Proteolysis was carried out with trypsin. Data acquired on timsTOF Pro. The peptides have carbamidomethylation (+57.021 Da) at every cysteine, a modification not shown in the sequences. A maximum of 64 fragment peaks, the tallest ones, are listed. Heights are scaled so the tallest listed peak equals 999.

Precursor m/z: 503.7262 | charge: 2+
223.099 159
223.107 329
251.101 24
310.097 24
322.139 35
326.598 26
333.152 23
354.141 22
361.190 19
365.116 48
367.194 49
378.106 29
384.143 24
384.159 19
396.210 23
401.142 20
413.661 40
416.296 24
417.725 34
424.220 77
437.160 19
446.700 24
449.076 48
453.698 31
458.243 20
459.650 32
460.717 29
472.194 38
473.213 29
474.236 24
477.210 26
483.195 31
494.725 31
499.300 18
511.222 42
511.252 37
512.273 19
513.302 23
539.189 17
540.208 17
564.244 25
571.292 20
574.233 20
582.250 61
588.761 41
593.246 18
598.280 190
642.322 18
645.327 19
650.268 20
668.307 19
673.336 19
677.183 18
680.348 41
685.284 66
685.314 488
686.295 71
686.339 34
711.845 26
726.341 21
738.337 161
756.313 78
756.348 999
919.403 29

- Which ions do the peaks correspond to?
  [(367.194, "y3 +GYK"), (424.220, "y4 +G"), (511.252, "y5 +S"), (598.280, "y6 +S"), (685.314, "y7 +S"), (756.348, "y8 +A"), (919.403, "y9 +Y"), (251.101, "b2 +SY"), (322.139, "b3 +A"), (738.337, "y8-H2O"), (223.107, "a2"), (494.725, "prec-H2O^2")]

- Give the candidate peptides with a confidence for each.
  SYASSSGGYK (99%)

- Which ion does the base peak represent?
  The ion y8 accounts for m/z 756.348: the last 8 residues (ASSSGGYK), charge 1+.

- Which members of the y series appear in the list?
  y3, y4, y5, y6, y7, y8 and y9.

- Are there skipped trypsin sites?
  No missed sites.

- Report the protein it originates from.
  Conserved hypothetical membrane protein (CCNA_02451, A0A0H3CAP1), residues 200 to 209.